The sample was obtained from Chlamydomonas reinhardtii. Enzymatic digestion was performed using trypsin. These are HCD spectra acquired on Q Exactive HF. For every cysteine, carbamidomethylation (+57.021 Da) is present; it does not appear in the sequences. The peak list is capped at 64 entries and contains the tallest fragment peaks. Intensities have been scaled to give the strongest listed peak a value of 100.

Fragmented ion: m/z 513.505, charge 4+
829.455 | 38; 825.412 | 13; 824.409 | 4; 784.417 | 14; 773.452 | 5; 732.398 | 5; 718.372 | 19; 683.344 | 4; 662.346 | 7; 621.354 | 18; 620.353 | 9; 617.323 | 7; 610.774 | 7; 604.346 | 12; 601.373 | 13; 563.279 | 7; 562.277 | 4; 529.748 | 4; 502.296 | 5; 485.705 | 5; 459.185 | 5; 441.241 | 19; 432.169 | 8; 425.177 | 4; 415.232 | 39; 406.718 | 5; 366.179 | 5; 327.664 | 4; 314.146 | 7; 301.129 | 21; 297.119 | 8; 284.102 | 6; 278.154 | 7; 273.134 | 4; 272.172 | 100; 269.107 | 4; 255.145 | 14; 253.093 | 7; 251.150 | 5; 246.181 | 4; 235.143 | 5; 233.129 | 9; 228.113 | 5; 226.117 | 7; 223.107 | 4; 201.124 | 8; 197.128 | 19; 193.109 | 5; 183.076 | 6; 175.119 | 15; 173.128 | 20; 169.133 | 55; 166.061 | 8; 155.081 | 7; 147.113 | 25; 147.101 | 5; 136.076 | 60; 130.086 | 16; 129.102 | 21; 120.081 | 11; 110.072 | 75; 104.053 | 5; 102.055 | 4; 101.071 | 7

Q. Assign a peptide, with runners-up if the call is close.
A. YHMLHCQLHITDQNIK - 0.99

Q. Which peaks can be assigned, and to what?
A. 110.07 -> imm(H) | 136.08 -> imm(Y) | 147.11 -> y1 | 129.10 -> y1-H2O | 301.13 -> b2 | 718.37 -> y6 | 130.09 -> y1-NH3 | 432.17 -> b3 | 610.77 -> b9++ | 101.07 -> imm(Q) | 617.32 -> y5 | 104.05 -> imm(M) | 228.11 -> b5+++ | 502.30 -> y4 | 459.19 -> int(TDQN) | 485.71 -> b7++ | 273.13 -> b4++

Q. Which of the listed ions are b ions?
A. b2, b3, b4, b5, b7 and b9.

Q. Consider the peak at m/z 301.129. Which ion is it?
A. At m/z 301.129 the ion is b2, which denotes the first 2 residues (YH), charge 1+.

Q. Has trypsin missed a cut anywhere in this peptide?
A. No.